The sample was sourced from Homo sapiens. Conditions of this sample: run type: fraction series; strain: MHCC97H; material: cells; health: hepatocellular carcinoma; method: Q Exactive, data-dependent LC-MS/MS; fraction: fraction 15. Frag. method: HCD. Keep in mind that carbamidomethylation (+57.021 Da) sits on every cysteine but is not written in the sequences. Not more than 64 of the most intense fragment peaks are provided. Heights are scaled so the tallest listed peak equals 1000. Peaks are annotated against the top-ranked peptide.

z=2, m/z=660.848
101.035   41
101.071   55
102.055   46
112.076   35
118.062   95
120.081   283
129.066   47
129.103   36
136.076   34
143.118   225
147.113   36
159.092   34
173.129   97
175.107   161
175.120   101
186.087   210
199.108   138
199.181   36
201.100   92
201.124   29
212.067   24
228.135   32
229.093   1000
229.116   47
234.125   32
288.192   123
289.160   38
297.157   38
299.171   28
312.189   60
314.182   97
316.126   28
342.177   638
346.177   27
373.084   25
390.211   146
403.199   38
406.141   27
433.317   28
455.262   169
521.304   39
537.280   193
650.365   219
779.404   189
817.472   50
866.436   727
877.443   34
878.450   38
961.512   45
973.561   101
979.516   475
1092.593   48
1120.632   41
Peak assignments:
175.12 y1 +R
289.16 y2 +N
390.21 y3 +T
537.28 y4 +F
650.37 y5 +L
779.40 y6 +E
866.44 y7 +S
979.52 y8 +L
1092.59 y9 +L
101.04 b1 +(carb)-G
229.09 b2 +Q
342.18 b3 +L
455.26 b4 +L
961.51 y8-H2O
212.07 b2-NH3
201.10 a2
314.18 a3
173.13 internal LS-CO
201.12 internal LS
101.07 imm. Q
102.06 imm. E
120.08 imm. F
Top candidate: (carb)-GQLLSELFTNR
Conf.: 0.90
Alternatives: (carb)-GQLISELFTNR 0.10
The I/L forms fit the peaks equally well.
Mods: carbamylation on the N-terminus
Elemental formula: C57H93N17O19
Share of listed intensity explained: 71%